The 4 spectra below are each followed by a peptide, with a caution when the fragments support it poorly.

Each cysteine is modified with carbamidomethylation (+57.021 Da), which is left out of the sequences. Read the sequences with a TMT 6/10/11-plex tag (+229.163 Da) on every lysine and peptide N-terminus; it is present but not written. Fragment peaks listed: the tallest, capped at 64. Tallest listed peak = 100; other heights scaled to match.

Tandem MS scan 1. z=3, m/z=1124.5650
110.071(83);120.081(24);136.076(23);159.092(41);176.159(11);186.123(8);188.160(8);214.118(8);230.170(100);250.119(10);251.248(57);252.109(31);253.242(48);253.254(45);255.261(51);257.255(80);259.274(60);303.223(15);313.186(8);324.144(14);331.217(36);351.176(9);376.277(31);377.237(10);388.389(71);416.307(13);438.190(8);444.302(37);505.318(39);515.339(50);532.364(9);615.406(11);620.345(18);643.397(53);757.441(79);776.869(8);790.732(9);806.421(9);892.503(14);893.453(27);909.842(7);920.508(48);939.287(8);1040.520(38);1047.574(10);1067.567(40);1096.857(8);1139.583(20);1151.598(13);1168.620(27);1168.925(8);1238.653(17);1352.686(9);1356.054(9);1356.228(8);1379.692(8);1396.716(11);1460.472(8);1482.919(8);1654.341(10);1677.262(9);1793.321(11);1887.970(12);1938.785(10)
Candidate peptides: {"TIAQNYFTIDNGEWHNVVFSWDEK": "75%"}
Labelled peaks: 376.277 is y1 +K, 505.318 is y2 +E, 620.345 is y3 +D, 806.421 is y4 +W, 893.453 is y5 +S, 1040.520 is y6 +F, 1139.583 is y7 +V, 1238.653 is y8 +V, 1352.686 is y9 +N, 331.217 is b1 +T, 444.302 is b2 +I, 515.339 is b3 +A, 643.397 is b4 +Q, 757.441 is b5 +N, 920.508 is b6 +Y, 1067.567 is b7 +F, 1168.620 is b8 +T, 1396.716 is b10 +ID, 1151.598 is b8-NH3, 1379.692 is b10-NH3, 303.223 is a1, 416.307 is a2, 615.406 is a4, 892.503 is a6, 186.123 is internal-NV-CO, 214.118 is internal-NV, 252.109 is internal-HN, 313.186 is internal-IAQ, 324.144 is internal-WH, 351.176 is internal-HNV, 438.190 is internal-WHN, 110.071 is H immonium, 120.081 is F immonium, 136.076 is Y immonium, 159.092 is W immonium, 230.170 is intact tag

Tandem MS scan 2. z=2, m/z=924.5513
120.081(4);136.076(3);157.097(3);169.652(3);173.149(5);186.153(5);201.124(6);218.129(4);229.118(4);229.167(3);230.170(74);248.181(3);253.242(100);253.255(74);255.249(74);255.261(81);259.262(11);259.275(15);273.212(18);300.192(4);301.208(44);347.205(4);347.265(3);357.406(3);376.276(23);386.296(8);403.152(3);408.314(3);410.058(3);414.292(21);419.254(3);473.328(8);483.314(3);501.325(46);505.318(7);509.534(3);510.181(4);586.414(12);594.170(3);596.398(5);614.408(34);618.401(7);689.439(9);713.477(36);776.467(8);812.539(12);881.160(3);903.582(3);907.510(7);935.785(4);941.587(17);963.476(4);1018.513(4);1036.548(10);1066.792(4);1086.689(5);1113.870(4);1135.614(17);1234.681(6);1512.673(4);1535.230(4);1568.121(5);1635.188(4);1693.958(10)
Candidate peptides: {"AISIVVEMSALEK": "75%"}
Labelled peaks: 376.276 is y1 +K, 505.318 is y2 +E, 618.401 is y3 +L, 689.439 is y4 +A, 776.467 is y5 +S, 907.510 is y6 +M, 1036.548 is y7 +E, 1135.614 is y8 +V, 1234.681 is y9 +V, 301.208 is b1 +A, 414.292 is b2 +I, 501.325 is b3 +S, 614.408 is b4 +I, 713.477 is b5 +V, 812.539 is b6 +V, 941.587 is b7 +E, 483.314 is b3-H2O, 596.398 is b4-H2O, 273.212 is a1, 386.296 is a2, 473.328 is a3, 586.414 is a4, 300.192 is internal-SIV, 230.170 is intact tag

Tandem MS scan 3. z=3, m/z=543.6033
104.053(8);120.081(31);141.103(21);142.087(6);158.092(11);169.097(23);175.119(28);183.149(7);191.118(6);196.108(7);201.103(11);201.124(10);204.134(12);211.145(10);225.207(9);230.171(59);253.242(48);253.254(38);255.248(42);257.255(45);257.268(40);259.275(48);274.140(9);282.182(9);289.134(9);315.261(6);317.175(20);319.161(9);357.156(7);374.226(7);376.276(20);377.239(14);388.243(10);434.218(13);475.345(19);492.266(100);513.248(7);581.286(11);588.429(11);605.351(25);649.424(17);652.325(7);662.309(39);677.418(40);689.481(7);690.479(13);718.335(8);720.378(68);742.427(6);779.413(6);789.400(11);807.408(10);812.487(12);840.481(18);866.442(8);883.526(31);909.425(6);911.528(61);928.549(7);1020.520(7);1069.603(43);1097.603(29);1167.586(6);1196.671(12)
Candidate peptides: {"FDIDSSMAVQMR": "75%"}
Labelled peaks: 175.119 is y1 +R, 434.218 is y3 +QM, 909.425 is y8, 377.239 is b1 +F, 492.266 is b2 +D, 605.351 is b3 +I, 720.378 is b4 +D, 807.408 is b5 +S, 158.092 is y1-NH3, 289.134 is y2-NH3, 718.335 is y6-NH3, 789.400 is b5-H2O, 779.413 is a5, 104.053 is M immonium, 120.081 is F immonium, 230.171 is intact tag

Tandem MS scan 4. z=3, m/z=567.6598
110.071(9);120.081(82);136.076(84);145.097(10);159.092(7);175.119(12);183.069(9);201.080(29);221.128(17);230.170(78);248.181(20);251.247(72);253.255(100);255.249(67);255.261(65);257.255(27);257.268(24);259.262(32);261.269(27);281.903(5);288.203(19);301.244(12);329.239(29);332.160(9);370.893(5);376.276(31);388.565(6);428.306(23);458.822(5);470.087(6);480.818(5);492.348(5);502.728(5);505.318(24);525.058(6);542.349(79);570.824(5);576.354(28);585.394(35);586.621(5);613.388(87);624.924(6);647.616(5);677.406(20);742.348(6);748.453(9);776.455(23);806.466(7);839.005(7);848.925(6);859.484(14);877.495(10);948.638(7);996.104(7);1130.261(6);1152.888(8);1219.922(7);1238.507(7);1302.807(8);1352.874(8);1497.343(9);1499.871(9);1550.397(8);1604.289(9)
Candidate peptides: {"VVNAYTFTAEK": "75%"}
Labelled peaks: 376.276 is y1 +K, 505.318 is y2 +E, 576.354 is y3 +A, 677.406 is y4 +T, 329.239 is b1 +V, 428.306 is b2 +V, 542.349 is b3 +N, 613.388 is b4 +A, 776.455 is b5 +Y, 877.495 is b6 +T, 806.466 is y5-H2O, 859.484 is b6-H2O, 301.244 is a1, 585.394 is a4, 748.453 is a5, 120.081 is F immonium, 136.076 is Y immonium, 230.170 is intact tag

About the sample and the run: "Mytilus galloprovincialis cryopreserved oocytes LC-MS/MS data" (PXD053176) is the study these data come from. Source species: Mytilus galloprovincialis. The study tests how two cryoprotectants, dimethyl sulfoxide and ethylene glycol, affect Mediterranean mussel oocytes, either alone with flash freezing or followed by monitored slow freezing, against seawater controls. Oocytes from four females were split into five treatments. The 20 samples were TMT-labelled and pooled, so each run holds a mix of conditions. Sample details: material: oocytes; multiplexed conditions: seawater control, DMSO 1.5 M, ethylene glycol 1.5 M, each cryoprotectant with flash freezing or monitored slow freezing; fraction: 6. Digested with trypsin. Spectra from LTQ Orbitrap Elite.